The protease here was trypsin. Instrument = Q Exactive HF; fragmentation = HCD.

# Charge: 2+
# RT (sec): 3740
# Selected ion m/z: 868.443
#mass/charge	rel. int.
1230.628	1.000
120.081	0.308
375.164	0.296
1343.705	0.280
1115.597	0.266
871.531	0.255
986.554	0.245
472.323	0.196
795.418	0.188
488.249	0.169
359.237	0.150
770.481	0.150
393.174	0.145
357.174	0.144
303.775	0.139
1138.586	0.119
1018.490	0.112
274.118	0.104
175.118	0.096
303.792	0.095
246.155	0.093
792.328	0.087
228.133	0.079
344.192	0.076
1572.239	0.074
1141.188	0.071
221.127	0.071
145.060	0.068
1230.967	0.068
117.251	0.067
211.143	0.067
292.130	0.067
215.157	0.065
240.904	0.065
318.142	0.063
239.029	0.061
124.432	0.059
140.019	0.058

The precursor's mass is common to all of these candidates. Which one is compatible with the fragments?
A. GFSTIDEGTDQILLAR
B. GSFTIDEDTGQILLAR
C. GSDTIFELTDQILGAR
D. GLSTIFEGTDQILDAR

GSFTIDEDTGQILLAR, choice B.

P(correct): 99%
Fragment matches:
120.081 → imm F
145.060 → b2
175.118 → y1
246.155 → y2
274.118 → b3-H2O
292.130 → b3
359.237 → y3
375.164 → b4-H2O
393.174 → b4
472.323 → y4
488.249 → b5-H2O
770.481 → y7
871.531 → y8
986.554 → y9
1115.597 → y10
1230.628 → y11
1343.705 → y12